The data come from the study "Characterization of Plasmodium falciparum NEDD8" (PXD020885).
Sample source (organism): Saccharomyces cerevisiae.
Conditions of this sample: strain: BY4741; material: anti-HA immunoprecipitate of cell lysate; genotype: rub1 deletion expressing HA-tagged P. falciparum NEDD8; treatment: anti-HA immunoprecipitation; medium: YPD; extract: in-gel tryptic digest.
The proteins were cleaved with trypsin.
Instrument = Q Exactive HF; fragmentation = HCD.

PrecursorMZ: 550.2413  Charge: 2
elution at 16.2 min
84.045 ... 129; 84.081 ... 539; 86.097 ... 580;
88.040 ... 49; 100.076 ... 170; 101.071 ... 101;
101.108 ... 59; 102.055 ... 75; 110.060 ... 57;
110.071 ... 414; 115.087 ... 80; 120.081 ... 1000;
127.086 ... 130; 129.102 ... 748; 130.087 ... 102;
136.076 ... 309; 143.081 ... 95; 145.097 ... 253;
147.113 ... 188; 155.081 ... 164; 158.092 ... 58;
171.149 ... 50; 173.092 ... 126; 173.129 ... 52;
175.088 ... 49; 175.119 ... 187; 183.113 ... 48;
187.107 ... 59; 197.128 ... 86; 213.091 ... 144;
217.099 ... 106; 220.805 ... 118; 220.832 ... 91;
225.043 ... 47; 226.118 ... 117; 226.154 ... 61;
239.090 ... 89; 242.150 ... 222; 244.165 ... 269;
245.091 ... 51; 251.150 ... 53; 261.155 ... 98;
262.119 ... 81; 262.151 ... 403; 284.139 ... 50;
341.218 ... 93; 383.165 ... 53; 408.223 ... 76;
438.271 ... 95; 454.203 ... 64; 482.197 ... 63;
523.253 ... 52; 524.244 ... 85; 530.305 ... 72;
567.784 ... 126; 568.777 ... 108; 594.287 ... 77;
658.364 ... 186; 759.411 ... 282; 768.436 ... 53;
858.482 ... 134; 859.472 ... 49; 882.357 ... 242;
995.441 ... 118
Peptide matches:
  FNDEADFNK [high, 90%]
PTMs: none
Elemental formula: C48H66N12O18
Theoretical neutral mass: 1098.4618 Da
Error: +5.7 ppm
Matched intensity: 33%
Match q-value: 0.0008
Protein: 60S ribosome subunit biogenesis protein NOP8 (NOP8, Q08287)
Position in protein: 53-61
Neutral mass: 1098.468 Da
Fragment ions: 84.05 imm(E-H2O); 84.08 imm(K-NH3); 88.04 imm(D); 101.11 imm(K); 102.06 imm(E); 120.08 imm(F); 129.10 y1-H2O; 130.09 y1-NH3; 147.11 y1; 245.09 b2-NH3; 261.16 y2; 262.12 b2; 408.22 y3; 523.25 y4; 594.29 y5